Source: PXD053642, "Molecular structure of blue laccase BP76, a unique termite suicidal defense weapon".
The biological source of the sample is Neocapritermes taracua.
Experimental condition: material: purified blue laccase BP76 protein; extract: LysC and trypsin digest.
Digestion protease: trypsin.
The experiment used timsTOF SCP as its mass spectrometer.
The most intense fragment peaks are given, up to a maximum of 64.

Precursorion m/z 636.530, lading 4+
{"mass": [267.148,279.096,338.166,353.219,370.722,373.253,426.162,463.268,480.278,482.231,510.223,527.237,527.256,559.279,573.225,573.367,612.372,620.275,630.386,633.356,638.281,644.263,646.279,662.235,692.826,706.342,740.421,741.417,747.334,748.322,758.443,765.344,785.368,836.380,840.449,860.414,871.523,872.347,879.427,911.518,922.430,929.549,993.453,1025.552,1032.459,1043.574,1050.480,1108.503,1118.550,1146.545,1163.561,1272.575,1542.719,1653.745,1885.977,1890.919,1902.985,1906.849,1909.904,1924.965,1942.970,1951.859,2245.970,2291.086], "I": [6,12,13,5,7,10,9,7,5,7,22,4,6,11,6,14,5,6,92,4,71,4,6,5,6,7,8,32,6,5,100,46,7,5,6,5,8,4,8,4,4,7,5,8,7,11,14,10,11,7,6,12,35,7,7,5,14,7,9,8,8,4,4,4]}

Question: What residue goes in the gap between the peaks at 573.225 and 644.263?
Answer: The gap is 71.038, which matches alanine (A), residue mass 71.037.

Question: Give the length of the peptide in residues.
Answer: Its length is 21 residues.

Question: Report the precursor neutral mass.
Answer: Multiplying (m/z − 1.00728) by 4 gives a neutral mass of 2542.091 Da.

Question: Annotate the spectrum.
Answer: 279.10 (b2), 426.16 (b3), 573.23 (b4), 644.26 (b5), 692.83 (y11++), 785.37 (y7), 836.38 (y14++), 872.35 (b7), 922.43 (y8), 1050.48 (y18-H2O++), 1108.50 (y9), 1542.72 (y13), 1653.75 (y14-H2O)

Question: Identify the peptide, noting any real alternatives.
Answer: YDFFANNEGTLYWHSHDGLQ[Deamidated]K
Reliability: probable, 90%
Competing matches: none

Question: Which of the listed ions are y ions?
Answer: y7, y8, y9, y11, y13 and y14.

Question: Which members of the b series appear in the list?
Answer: b2, b3, b4, b5 and b7.

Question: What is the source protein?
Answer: Laccase BP76 (A0A0S3AND7), residues 169 to 189.